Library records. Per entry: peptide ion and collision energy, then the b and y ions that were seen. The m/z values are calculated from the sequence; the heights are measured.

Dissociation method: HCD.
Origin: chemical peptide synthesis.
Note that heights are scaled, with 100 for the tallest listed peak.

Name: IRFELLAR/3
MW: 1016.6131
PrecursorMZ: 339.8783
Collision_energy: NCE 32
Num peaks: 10
175.119 70 y1
246.156 99 y2
270.192 39 b2
359.240 98 y3
417.261 15 b3
452.772 8 y7++
472.324 20 y4
546.303 100 b4
601.367 5 y5
659.388 16 b5

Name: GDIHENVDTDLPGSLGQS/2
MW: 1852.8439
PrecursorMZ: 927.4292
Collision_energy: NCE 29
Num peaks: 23
234.108 10 y2
291.130 8 y3
404.214 6 y4
423.199 10 b4
491.246 3 y5
548.267 2 y6
548.731 3 b10++
552.241 13 b5
605.273 3 b11++
645.320 100 y7
666.284 9 b6
725.826 4 b14++
758.404 6 y8
765.353 18 b7
880.380 10 b8
981.427 4 b9
1096.454 36 b10
1209.538 61 b11
1306.591 2 b12
1363.612 3 b13
1450.645 4 b14
1563.729 3 b15
1620.750 3 b16

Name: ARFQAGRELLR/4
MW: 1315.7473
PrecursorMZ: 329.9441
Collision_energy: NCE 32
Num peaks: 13
175.119 55 y1
228.146 62 b2
288.203 22 y2
343.719 3 y5++
372.230 62 y6++
375.214 14 b3
401.287 20 y3
407.748 100 y7++
415.911 13 y10+++
471.778 9 y8++
503.272 9 b4
530.330 28 y4
545.312 4 y9++

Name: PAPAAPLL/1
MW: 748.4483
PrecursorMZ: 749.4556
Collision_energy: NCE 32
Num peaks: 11
169.097 51 b2
245.186 8 y2
266.150 15 b3
337.187 70 b4
342.239 100 y3
408.224 100 b5
413.276 26 y4
505.277 9 b6
581.366 53 y6
618.361 8 b7
652.403 6 y7

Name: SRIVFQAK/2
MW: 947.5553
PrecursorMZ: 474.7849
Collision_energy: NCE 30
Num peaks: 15
147.113 66 y1
218.150 60 y2
244.140 12 b2
302.184 9 b5++
346.208 6 y3
357.224 8 b3
366.214 11 b6++
401.732 3 b7++
456.293 48 b4
493.277 15 y4
592.345 11 y5
603.361 77 b5
705.429 17 y6
731.420 100 b6
802.457 60 b7

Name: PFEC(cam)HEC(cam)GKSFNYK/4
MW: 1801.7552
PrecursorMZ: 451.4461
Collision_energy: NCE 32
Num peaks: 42
147.113 86 y1
245.128 47 b2
286.147 4 y4++
310.176 86 y2
329.663 4 y5++
336.134 34 b5++
374.171 23 b3
382.488 2 b9+++
393.711 5 y6++
400.655 20 b6++
411.499 6 b10+++
422.222 7 y7++
423.861 13 y10+++
424.219 69 y3
460.522 4 b11+++
477.204 27 y11+++
480.671 11 b7++
502.237 34 y8++
509.181 12 b8++
520.219 11 y12+++
534.202 16 b4
552.891 4 b13+++
566.758 20 y9++
569.241 70 y13+++
571.287 49 y4
573.229 11 b9++
616.745 13 b10++
635.288 75 y10++
658.320 100 y5
671.261 13 b5
690.279 9 b11++
715.303 80 y11++
779.824 38 y12++
786.414 9 y6
800.303 8 b6
843.436 18 y7
1003.467 17 y8
1017.355 6 b8
1132.509 15 y9
1145.450 3 b9
1232.482 2 b10
1269.568 3 y10

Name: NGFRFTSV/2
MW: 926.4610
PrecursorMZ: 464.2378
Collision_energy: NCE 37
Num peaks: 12
118.086 100 y1
172.072 28 b2
205.118 83 y2
306.166 2 y3
319.140 14 b3
475.241 35 b4
609.336 38 y5
622.310 13 b5
723.357 21 b6
756.404 39 y6
810.389 12 b7
813.425 60 y7

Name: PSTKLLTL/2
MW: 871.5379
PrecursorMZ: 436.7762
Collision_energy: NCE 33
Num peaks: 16
132.102 63 y1
185.092 32 b2
233.150 100 y2
264.163 3 b5++
286.140 11 b3
320.705 7 b6++
346.234 3 y3
371.229 14 b7++
414.235 34 b4
459.318 3 y4
527.319 45 b5
587.413 14 y5
640.403 34 b6
688.460 26 y6
741.451 16 b7
775.492 48 y7

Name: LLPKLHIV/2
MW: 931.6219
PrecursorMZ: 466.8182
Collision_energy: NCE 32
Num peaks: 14
118.086 3 y1
227.175 22 b2
231.170 9 y2
351.737 5 b6++
353.734 100 y6++
368.229 25 y3
410.276 6 y7++
452.323 1 b4
481.313 14 y4
565.407 2 b5
609.408 11 y5
702.466 16 b6
706.461 84 y6
819.545 2 y7

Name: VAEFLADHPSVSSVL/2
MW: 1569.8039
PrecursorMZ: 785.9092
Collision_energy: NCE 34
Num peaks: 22
132.102 16 y1
171.113 100 b2
231.170 20 y2
300.155 66 b3
447.224 17 b4
560.308 6 b5
631.345 6 b6
688.388 57 y7
720.362 8 b14++
746.372 6 b7
825.446 6 y8
883.431 22 b8
940.473 10 y9
1011.511 32 y10
1067.516 12 b10
1124.595 18 y11
1166.584 8 b11
1253.616 8 b12
1271.663 18 y12
1340.648 14 b13
1400.706 8 y13
1471.743 5 y14

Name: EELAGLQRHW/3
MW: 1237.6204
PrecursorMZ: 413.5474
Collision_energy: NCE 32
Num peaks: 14
205.097 24 y1
259.092 7 b2
313.662 8 y4++
342.156 14 y2
370.204 20 y5++
398.714 71 y6++
434.233 100 y7++
490.775 13 y8++
498.257 21 y3
555.296 2 y9++
626.316 57 y4
739.400 11 y5
796.421 44 y6
867.458 23 y7